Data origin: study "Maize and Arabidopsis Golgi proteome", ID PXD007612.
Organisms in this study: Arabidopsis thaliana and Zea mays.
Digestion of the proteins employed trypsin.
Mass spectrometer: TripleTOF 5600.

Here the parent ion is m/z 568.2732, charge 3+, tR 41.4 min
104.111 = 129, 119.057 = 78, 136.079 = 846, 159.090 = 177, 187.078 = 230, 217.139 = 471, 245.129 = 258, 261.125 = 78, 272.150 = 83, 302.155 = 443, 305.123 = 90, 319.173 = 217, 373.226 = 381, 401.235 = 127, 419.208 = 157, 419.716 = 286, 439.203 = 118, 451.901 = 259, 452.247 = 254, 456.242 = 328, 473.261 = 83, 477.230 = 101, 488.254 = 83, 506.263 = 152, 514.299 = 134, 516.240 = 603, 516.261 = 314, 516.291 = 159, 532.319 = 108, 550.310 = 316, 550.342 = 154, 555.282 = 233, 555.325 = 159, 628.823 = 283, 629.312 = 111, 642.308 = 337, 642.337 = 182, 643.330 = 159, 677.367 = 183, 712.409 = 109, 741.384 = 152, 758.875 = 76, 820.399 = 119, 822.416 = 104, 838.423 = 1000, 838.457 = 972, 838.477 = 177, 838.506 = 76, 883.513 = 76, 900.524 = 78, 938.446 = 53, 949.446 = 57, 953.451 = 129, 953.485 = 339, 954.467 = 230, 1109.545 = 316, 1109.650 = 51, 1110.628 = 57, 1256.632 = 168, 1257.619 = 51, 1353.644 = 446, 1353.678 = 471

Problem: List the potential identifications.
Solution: DAYPFGVDPVWHGSR
Certainty: 99%

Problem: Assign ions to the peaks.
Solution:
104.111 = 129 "?", 119.057 = 78 "?", 136.079 = 846 "Y immonium", 159.090 = 177 "W immonium", 187.078 = 230 "b2+", 217.139 = 471 "?", 245.129 = 258 "y2-NH3+", 261.125 = 78 "?", 272.150 = 83 "?", 302.155 = 443 "y3-NH3+", 305.123 = 90 "?", 319.173 = 217 "y3+", 373.226 = 381 "?", 401.235 = 127 "?", 419.208 = 157 "?", 419.716 = 286 "y7++", 439.203 = 118 "y4-NH3+", 451.901 = 259 "y12+++", 452.247 = 254 "?", 456.242 = 328 "y4+", 473.261 = 83 "?", 477.230 = 101 "y8++", 488.254 = 83 "?", 506.263 = 152 "?", 514.299 = 134 "?", 516.240 = 603 "internal PFGVD", 516.261 = 314 "?", 516.291 = 159 "?", 532.319 = 108 "?", 550.310 = 316 "?", 550.342 = 154 "?", 555.282 = 233 "y10++", 555.325 = 159 "?", 628.823 = 283 "y11++", 629.312 = 111 "?", 642.308 = 337 "y5+", 642.337 = 182 "?", 643.330 = 159 "?", 677.367 = 183 "y12++", 712.409 = 109 "?", 741.384 = 152 "y6+", 758.875 = 76 "y13++", 820.399 = 119 "y7-H2O+", 822.416 = 104 "?", 838.423 = 1000 "y7+", 838.457 = 972 "?", 838.477 = 177 "?", 838.506 = 76 "?", 883.513 = 76 "?", 900.524 = 78 "?", 938.446 = 53 "?", 949.446 = 57 "?", 953.451 = 129 "y8+", 953.485 = 339 "?", 954.467 = 230 "?", 1109.545 = 316 "y10+", 1109.650 = 51 "?", 1110.628 = 57 "?", 1256.632 = 168 "y11+", 1257.619 = 51 "y11+ iso1", 1353.644 = 446 "?", 1353.678 = 471 "y12+"